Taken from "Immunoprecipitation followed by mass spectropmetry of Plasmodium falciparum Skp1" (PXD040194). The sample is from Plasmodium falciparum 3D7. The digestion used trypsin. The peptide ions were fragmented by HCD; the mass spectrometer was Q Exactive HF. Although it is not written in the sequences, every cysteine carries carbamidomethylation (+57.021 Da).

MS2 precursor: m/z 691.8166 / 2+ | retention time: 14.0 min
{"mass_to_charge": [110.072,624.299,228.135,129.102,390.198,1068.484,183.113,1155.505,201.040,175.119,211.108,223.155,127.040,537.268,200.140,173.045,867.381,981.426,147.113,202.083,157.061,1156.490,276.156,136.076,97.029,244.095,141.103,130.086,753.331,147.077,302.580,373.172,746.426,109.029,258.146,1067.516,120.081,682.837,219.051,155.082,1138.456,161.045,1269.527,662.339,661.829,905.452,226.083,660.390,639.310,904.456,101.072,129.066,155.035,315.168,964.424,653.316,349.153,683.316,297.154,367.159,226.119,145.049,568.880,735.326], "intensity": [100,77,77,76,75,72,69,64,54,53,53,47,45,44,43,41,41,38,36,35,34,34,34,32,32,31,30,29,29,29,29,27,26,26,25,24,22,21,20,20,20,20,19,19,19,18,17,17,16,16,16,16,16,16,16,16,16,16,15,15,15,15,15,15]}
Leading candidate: INSSNNESFNEK - 99%
Modifications: none
Formula: C56H87N17O24
Calculated mass: 1381.6110 Da
Protein's organism: Plasmodium falciparum
Observed mass: 1381.619 Da
Stretches of unproven order: none
Ion assignments: 147.113 y1 +K, 276.156 y2 +E, 390.198 y3 +N, 537.268 y4 +F, 624.299 y5 +S, 753.331 y6 +E, 867.381 y7 +N, 981.426 y8 +N, 1155.505 y10 +SS, 1269.527 y11 +N, 228.135 b2 +IN, 315.168 b3 +S, 129.102 y1-H2O, 130.086 y1-NH3, 258.146 y2-H2O, 373.172 y3-NH3, 735.326 y6-H2O, 1138.456 y10-NH3, 211.108 b2-NH3, 297.154 b3-H2O, 200.140 a2, 349.153 int SFN, 120.081 imm F